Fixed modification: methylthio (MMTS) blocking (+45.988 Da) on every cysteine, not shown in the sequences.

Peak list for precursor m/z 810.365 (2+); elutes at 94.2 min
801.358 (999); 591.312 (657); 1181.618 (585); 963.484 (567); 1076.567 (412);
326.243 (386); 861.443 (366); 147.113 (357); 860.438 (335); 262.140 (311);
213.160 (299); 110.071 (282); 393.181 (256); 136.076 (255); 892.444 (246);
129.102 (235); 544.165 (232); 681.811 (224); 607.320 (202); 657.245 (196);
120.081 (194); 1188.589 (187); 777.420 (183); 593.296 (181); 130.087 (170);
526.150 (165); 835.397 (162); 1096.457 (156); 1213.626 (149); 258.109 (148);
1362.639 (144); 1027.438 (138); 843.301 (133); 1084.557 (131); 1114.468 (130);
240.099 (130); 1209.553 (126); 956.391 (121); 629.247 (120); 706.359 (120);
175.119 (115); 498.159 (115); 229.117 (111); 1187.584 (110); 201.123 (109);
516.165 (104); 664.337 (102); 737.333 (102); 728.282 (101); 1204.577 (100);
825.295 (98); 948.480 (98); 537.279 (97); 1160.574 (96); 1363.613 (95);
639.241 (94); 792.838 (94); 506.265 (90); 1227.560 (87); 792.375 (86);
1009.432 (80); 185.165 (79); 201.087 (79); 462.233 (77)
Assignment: EQCHLADLASLMDK
Reliability: 99%
Other contenders: none found
PTMs: only the fixed ones | Bonds covered: 12 of 13 | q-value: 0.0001 | Order not fixed by the main ion series: E1-Q2
Annotation:
801.358 → precursor-H2O++
963.484 → y9
1076.567 → y10
147.113 → y1
262.140 → y2
110.071 → H immonium
393.181 → y3
892.444 → y8
129.102 → y1-H2O
544.165 → b4
681.811 → y12++
607.320 → y11++
657.245 → b5
777.420 → y7
593.296 → y5
130.087 → y1-NH3
526.150 → b4-H2O
1096.457 → b10-H2O
1213.626 → y11
258.109 → b2
1362.639 → y12
1027.438 → b9
843.301 → b7
1114.468 → b10
240.099 → b2-H2O
1209.553 → b11-H2O
956.391 → b8
229.117 → int. DL
201.123 → int. SL
664.337 → y6
737.333 → y13-NH3++
728.282 → b6
825.295 → b7-H2O
639.241 → b5-H2O
506.265 → y4
1227.560 → b11
1009.432 → b9-H2O

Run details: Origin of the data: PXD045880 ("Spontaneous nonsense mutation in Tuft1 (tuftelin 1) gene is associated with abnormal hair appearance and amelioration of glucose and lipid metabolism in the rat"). The biological source of the sample is Rattus norvegicus. The sample: strain: BXH6 recombinant inbred; material: liver; genotype: Tuft1 nonsense mutant. Enzyme: trypsin. MS/MS on Orbitrap Exploris 480, fragmentation by HCD.